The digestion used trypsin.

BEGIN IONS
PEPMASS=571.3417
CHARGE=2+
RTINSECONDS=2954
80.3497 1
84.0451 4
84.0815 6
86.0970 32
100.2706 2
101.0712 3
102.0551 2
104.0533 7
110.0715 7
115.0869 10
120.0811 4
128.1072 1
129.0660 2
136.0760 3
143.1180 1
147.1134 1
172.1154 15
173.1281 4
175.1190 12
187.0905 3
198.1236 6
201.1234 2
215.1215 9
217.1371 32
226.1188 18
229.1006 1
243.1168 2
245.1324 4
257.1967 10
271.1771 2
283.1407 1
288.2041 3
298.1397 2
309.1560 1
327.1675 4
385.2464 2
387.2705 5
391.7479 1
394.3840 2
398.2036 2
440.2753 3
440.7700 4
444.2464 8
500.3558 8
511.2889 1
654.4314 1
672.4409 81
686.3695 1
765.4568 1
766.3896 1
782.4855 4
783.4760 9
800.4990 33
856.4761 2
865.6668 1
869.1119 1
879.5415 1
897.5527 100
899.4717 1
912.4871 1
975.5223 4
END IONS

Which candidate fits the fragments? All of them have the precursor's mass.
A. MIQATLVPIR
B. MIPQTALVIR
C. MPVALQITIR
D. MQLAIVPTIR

B - MIPQTALVIR.

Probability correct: 99%
Annotated peaks: 84.0451: imm. Q-NH3, 86.0970: imm. L/I, 101.0712: imm. Q, 104.0533: imm. M, 175.1190: y1, 198.1236: internal PQ-CO, 217.1371: a2, 226.1188: internal PQ, 245.1324: b2, 271.1771: y2-NH3, 288.2041: y2, 309.1560: internal PQT-H2O, 327.1675: internal PQT, 385.2464: internal TALV, 387.2705: y3, 391.7479: y7-H2O^2+, 398.2036: internal PQTA, 440.2753: y8-H2O^2+, 440.7700: y8-NH3^2+, 500.3558: y4, 511.2889: internal PQTAL, 654.4314: y6-H2O, 672.4409: y6, 782.4855: y7-H2O, 783.4760: y7-NH3, 800.4990: y7, 879.5415: y8-H2O, 897.5527: y8